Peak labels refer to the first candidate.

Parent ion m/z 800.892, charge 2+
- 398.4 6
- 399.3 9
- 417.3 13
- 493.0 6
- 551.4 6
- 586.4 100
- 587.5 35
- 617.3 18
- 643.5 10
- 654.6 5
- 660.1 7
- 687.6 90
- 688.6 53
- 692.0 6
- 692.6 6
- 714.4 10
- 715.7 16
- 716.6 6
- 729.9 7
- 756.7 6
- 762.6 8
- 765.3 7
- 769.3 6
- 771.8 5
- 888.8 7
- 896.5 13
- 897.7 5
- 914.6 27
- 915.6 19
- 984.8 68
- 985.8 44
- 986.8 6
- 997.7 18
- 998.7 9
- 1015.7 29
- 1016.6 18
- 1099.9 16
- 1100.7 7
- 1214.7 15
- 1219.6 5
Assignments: y(10)²⁺ 493.0; y(6) 586.4; y(6)+i 587.5; b(5) 617.3; y(7) 687.6; y(7)+i 688.6; b(6) 714.4; b(8)-H2O 896.5; b(8)-H2O+i 897.7; b(8) 914.6; b(8)+i 915.6; y(10) 984.8; y(10)+i 985.8; b(9)-H2O 997.7; b(9)-H2O+i 998.7; b(9) 1015.7; b(9)+i 1016.6; y(11) 1099.9; y(11)+i 1100.7; y(12) 1214.7
Best match: SIE[+57.0215]DDPSITPGSVAR
Probability: 0.20
Lower-ranked matches: [+57.0215]-SIEDDPSITPGSVAR (0.15)

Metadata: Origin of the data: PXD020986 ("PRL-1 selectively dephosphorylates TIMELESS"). The sample was prepared from Drosophila melanogaster. Sample conditions: strain: S2; material: cells, immunoprecipitated gel band. Digested with trypsin. For these measurements the instrument was LTQ Orbitrap Elite and fragmentation was done by CID. Fragment tolerance: 0.5 m/z.